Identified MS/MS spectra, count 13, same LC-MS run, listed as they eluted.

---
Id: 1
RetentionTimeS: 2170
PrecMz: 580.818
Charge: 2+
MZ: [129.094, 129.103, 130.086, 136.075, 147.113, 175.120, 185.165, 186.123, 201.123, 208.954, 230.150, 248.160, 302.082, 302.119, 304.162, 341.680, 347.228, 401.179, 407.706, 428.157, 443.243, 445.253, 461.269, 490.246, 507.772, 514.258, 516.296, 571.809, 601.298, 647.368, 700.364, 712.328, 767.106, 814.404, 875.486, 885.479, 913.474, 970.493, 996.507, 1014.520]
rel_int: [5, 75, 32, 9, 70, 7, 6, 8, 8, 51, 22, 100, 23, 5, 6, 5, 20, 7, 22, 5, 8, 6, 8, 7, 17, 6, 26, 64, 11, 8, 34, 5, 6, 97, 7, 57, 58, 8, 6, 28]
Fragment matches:
mz,ion
129.103,y1-H2O+
130.086,y1-NH3+
147.113,y1+
201.123,internal IS
230.150,y2-H2O+
248.160,y2+
341.680,b6-H2O++
347.228,y3+
401.179,b3+
407.706,b7++
461.269,y4+
507.772,b9++
514.258,b4+
516.296,y9++
571.809,precursor-H2O++
601.298,b5+
647.368,y6+
700.364,b6+
814.404,b7+
875.486,y8+
885.479,a8+
913.474,b8+
996.507,b9-H2O+
1014.520,b9+
Assignment: ERDISVNVTK
Certainty: 0.99
Mods: none | Calculated monoisotopic mass: 1159.6197 Da | Explained intensity: 83%

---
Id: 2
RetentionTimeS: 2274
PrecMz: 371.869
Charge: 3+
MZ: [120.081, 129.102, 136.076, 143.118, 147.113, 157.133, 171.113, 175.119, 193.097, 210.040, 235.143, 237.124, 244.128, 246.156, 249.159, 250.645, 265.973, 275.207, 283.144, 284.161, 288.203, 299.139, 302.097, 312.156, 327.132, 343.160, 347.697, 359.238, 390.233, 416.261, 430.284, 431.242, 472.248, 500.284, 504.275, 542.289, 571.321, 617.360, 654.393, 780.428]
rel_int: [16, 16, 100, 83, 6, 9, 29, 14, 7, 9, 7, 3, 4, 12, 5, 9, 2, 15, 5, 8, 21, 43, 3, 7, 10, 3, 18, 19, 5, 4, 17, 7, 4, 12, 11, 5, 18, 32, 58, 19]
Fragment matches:
mz,ion
129.102,y1-H2O+
136.076,Y immonium
143.118,a2+
147.113,y1+
171.113,b2+
244.128,y4-NH3++
275.207,y2+
299.139,internal YY-CO
327.132,internal YY
343.160,internal LND
390.233,y3+
472.248,y7++
504.275,y4+
617.360,y5+
780.428,y6+
Assignment: AVYYLNDKK
Certainty: 0.99
Mods: none | Calculated monoisotopic mass: 1112.5866 Da | Explained intensity: 56% | Protein: Oleate hydratase (BSQ49_10480, A0A3Q8CAQ5) | Protein's organism: Liquorilactobacillus hordei

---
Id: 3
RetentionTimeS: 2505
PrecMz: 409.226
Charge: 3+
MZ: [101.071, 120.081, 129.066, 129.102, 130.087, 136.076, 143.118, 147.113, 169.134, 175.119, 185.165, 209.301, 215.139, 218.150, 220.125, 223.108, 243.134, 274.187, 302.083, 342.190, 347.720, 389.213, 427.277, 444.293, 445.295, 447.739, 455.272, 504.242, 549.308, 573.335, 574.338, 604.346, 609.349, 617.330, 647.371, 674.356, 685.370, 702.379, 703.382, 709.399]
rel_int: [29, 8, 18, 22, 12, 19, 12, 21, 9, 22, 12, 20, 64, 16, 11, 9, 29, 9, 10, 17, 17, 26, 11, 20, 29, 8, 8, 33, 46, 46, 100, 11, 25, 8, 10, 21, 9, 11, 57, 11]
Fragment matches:
mz,ion
101.071,a2+
129.066,b2+
129.102,y1-H2O+
130.087,y1-NH3+
147.113,y1+
218.150,y2+
342.190,b4+
389.213,y4+
427.277,a5+
447.739,b10++
455.272,b5+
504.242,y5+
549.308,y11++
609.349,b7+
617.330,y6+
674.356,y7+
Assignment: GAGRLPGLDGNAK
Certainty: 0.99
Mods: none | Calculated monoisotopic mass: 1224.6575 Da | Explained intensity: 37% | Protein: Tryptophan--tRNA ligase (trpS, A0A3S6QNF2) | Protein's organism: Liquorilactobacillus hordei

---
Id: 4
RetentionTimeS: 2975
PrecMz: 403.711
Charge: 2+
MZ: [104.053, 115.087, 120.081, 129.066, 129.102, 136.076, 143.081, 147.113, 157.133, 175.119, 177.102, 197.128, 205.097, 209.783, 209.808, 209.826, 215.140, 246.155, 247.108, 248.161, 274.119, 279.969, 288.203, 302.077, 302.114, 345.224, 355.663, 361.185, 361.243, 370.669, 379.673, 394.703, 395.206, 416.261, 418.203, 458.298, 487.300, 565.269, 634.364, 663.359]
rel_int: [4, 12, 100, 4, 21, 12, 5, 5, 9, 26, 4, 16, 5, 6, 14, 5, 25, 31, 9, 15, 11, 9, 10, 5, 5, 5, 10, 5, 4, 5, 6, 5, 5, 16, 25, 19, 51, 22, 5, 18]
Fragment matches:
mz,ion
120.081,F immonium
175.119,y1+
288.203,y2+
302.114,b3-H2O+
394.703,precursor-H2O++
395.206,precursor-H2O++ 13C
416.261,y3+
487.300,y4+
634.364,y5+
Assignment: DGFAQIR
Certainty: 0.99
Mods: none | Calculated monoisotopic mass: 805.4083 Da | Explained intensity: 39%

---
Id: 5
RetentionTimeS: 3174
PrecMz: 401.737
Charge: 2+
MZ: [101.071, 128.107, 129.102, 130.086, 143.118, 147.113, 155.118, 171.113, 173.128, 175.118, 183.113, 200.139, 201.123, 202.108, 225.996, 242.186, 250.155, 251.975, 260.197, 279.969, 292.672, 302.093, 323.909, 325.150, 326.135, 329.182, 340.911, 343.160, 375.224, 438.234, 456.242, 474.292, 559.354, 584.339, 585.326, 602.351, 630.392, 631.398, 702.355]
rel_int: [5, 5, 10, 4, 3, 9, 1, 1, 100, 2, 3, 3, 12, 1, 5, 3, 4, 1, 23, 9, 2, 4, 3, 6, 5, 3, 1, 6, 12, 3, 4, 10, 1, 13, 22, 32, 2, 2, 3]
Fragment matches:
mz,ion
101.071,Q immonium
129.102,y1-H2O+
130.086,y1-NH3+
147.113,y1+
173.128,a2+
183.113,b2-H2O+
201.123,b2+
242.186,y2-H2O+
260.197,y2+
292.672,y5-H2O++
329.182,b3+
343.160,internal QVD
375.224,y3+
456.242,internal IQVD
474.292,y4+
584.339,y5-H2O+
585.326,y5-NH3+
602.351,y5+
Assignment: SIQVDLK
Certainty: 0.99
Mods: none | Calculated monoisotopic mass: 801.4596 Da | Explained intensity: 81% | Protein: Pyruvate oxidase (BSQ49_00895, A0A3Q8CAW1) | Protein's organism: Liquorilactobacillus hordei

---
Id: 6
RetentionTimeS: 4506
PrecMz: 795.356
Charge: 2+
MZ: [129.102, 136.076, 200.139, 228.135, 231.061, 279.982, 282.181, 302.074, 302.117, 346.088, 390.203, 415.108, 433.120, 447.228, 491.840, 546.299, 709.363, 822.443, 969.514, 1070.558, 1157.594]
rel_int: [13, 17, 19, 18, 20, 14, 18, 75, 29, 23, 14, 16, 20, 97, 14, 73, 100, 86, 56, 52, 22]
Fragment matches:
mz,ion
136.076,Y immonium
231.061,b2+
346.088,b3+
415.108,b4-H2O+
433.120,b4+
447.228,y4+
546.299,y5+
709.363,y6+
822.443,y7+
969.514,y8+
1070.558,y9+
1157.594,y10+
Assignment: DDDSSTFLYVGTNR
Certainty: 0.99
Mods: none | Calculated monoisotopic mass: 1588.7005 Da | Explained intensity: 73% | Protein: UDP-N-acetylglucosamine--N-acetylmuramyl-(pentapeptide) pyrophosphoryl-undecaprenol N-acetylglucosamine transferase (murG, A0A3S6QV07) | Protein's organism: Liquorilactobacillus hordei

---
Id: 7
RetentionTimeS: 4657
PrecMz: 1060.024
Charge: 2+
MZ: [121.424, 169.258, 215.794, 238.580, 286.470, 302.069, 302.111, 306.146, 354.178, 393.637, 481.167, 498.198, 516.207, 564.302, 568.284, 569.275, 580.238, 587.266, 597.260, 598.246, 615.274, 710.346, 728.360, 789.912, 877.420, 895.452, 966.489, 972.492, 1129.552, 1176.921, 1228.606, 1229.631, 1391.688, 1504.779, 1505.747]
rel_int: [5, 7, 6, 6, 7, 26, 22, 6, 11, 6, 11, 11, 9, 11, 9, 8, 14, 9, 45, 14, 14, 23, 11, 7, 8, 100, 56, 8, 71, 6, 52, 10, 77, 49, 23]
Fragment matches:
mz,ion
498.198,b6-H2O+
516.207,b6+
564.302,y5+
597.260,b7-H2O+
598.246,b7-NH3+
615.274,b7+
710.346,b8-H2O+
728.360,b8+
895.452,y8+
966.489,y9+
972.492,b10-H2O+
1129.552,y10+
1228.606,y11+
1391.688,y12+
1504.779,y13+
Assignment: AGDNGTVIYVYAPAYTQTSK
Certainty: 0.90
Mods: none | Calculated monoisotopic mass: 2118.0269 Da | Explained intensity: 73%

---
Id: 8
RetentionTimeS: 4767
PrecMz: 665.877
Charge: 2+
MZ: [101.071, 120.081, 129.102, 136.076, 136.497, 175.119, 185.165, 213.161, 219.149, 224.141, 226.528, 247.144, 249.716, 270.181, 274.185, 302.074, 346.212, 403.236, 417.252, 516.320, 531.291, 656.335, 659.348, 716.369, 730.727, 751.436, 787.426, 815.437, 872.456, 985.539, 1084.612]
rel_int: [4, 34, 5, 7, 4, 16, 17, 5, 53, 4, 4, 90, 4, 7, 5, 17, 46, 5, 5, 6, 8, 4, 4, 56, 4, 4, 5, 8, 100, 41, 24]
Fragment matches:
mz,ion
101.071,Q immonium
120.081,F immonium
175.119,y1+
185.165,internal VL-CO
213.161,internal VL
219.149,a2+
247.144,b2+
270.181,internal VLG
346.212,b3+
516.320,b5+
531.291,y4+
659.348,y5+
716.369,y6+
815.437,y7+
872.456,y8+
985.539,y9+
1084.612,y10+
Assignment: FVVLGVGQVQER
Certainty: 0.99
Mods: none | Calculated monoisotopic mass: 1329.7405 Da | Explained intensity: 87% | Protein: Glycosyltransferase (BSQ49_08735, A0A3Q8CCR7) | Protein's organism: Liquorilactobacillus hordei

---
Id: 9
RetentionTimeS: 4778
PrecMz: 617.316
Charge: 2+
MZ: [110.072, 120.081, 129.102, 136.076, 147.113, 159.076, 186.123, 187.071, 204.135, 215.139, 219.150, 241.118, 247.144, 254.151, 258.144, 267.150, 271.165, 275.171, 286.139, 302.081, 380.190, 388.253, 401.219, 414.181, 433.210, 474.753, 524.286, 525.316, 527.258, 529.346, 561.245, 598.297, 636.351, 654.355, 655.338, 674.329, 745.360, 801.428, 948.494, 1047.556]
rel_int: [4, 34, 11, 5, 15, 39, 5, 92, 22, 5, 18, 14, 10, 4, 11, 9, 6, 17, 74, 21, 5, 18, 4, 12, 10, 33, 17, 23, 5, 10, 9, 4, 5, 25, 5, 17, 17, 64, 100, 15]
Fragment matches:
mz,ion
110.072,H immonium
120.081,F immonium
129.102,y1-H2O+
147.113,y1+
159.076,a2+
186.123,y2-H2O+
187.071,b2+
204.135,y2+
219.150,internal VF-CO
247.144,internal VF
258.144,a3+
275.171,y3+
286.139,b3+
388.253,y4+
401.219,y7++
414.181,internal FEH
433.210,b4+
474.753,y8++
524.286,y9++
525.316,y5+
527.258,internal FEHL
561.245,internal FFEH
636.351,y6-H2O+
654.355,y6+
801.428,y7+
948.494,y8+
1047.556,y9+
Assignment: DAVFFEHLAGK
Certainty: 0.99
Mods: none | Calculated monoisotopic mass: 1232.6190 Da | Explained intensity: 85% | Protein: DNA polymerase I (polA, A0A3Q8C9T4) | Protein's organism: Liquorilactobacillus hordei

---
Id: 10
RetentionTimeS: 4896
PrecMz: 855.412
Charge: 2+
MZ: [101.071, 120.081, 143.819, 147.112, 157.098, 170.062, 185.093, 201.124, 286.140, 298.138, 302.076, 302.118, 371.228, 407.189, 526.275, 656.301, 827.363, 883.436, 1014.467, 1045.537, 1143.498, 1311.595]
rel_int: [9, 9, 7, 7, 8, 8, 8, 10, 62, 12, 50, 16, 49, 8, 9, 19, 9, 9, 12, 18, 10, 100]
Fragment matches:
mz,ion
286.140,b3+
298.138,internal PAE
526.275,y4+
656.301,y11++
883.436,y7+
1014.467,y8+
1143.498,y9+
1311.595,y11+
Assignment: IGDIPAEMIEDDVHR
Certainty: 0.90
Mods: none | Calculated monoisotopic mass: 1708.8090 Da | Explained intensity: 52% | Protein: Trigger factor (tig, A0A3S6QQN0) | Protein's organism: Liquorilactobacillus hordei

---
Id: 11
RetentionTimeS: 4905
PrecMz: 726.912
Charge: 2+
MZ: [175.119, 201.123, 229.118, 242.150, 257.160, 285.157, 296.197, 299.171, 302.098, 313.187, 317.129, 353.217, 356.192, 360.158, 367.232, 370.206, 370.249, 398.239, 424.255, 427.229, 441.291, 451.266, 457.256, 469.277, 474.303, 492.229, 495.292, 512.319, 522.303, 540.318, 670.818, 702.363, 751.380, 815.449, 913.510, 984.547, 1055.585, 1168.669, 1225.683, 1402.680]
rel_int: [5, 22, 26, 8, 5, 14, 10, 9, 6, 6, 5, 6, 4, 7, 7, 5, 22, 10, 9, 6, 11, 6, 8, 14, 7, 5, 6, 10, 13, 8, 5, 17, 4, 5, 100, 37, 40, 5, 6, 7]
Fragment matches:
mz,ion
175.119,y1+
201.123,internal SL
242.150,internal GLA
257.160,a4+
285.157,b4+
313.187,internal GLAA
353.217,internal LAAP
398.239,b5+
451.266,b6-H2O+
457.256,y8++
469.277,b6+
474.303,y4+
512.319,a7+
522.303,b7-H2O+
540.318,b7+
913.510,y8+
984.547,y9+
1055.585,y10+
1168.669,y11+
1225.683,y12+
Assignment: AGVGLAAPQVDVSLR
Certainty: 0.99
Mods: none | Calculated monoisotopic mass: 1451.8096 Da | Explained intensity: 65% | Protein: Peptide deformylase (def, A0A3Q8CYS6) | Protein's organism: Liquorilactobacillus hordei
Probable co-eluting peptide: VEMMNAVGYTEHLPISEEK [z=3] - b2+ 229.118, b3+ 360.158, y4+ 492.229, y6+ 702.363, y7+ 815.449, y12+ 1402.680

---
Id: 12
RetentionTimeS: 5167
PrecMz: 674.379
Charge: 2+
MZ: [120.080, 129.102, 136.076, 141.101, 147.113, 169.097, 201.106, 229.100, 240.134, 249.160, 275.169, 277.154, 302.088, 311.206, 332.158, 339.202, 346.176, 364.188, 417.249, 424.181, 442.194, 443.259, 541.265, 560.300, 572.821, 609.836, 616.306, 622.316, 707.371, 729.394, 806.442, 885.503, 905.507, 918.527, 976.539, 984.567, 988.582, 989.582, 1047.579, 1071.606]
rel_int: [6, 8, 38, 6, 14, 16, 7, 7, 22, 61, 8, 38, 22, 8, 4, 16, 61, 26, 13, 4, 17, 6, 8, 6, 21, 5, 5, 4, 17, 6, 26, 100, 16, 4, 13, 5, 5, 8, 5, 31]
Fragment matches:
mz,ion
129.102,y1-H2O+
136.076,Y immonium
147.113,y1+
249.160,a2+
277.154,b2+
346.176,b3-H2O+
364.188,b3+
443.259,y8++
560.300,b5+
885.503,y8+
984.567,y9+
1071.606,y10+
Assignment: LYSVPDVQSIVK
Certainty: 0.90
Mods: none | Calculated monoisotopic mass: 1346.7446 Da | Explained intensity: 57% | Protein: RNA methyltransferase (BSQ49_07175, A0A3S6QPT3) | Protein's organism: Liquorilactobacillus hordei
Probable co-eluting peptide: SDPAAVVFDAVQK [z=2] - y2+ 275.169, b5+ 442.194, b6+ 541.265, y6+ 707.371, y7+ 806.442, y8+ 905.507, y10+ 1047.579

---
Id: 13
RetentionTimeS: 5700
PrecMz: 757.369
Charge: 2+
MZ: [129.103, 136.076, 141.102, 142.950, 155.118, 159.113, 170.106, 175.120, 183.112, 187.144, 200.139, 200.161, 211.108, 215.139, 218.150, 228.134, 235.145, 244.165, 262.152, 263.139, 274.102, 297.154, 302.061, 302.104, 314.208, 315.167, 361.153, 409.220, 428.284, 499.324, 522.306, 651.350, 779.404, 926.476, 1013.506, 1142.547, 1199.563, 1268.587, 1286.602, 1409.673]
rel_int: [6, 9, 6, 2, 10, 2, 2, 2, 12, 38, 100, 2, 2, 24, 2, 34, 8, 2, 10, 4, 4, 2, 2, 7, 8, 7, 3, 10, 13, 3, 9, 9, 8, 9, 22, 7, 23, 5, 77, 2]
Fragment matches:
mz,ion
175.120,y1+
200.139,a2+
211.108,b2-NH3+
228.134,b2+
262.152,y2+
274.102,internal SGE
297.154,b3-H2O+
315.167,b3+
409.220,y3+
522.306,y4+
651.350,y5+
779.404,y6+
926.476,y7+
1013.506,y8+
1142.547,y9+
1199.563,y10+
1268.587,y11-H2O+
1286.602,y11+
Assignment: NISGESFQELFSR
Certainty: 0.99
Mods: none | Calculated monoisotopic mass: 1512.7209 Da | Explained intensity: 67% | Protein: Histidine phosphatase family protein (BSQ49_07400, A0A3S6QPT7) | Protein's organism: Liquorilactobacillus hordei

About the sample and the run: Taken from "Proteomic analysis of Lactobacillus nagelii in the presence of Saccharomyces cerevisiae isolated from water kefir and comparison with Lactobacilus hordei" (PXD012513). Experimental condition: organism: Liquorilactobacillus hordei; strain: TMW 1.1822; material: whole culture cells; treatment: none (single culture); time: 10 hour; medium: water kefir medium. Cleaved with trypsin. Instrument: Q Exactive HF, HCD.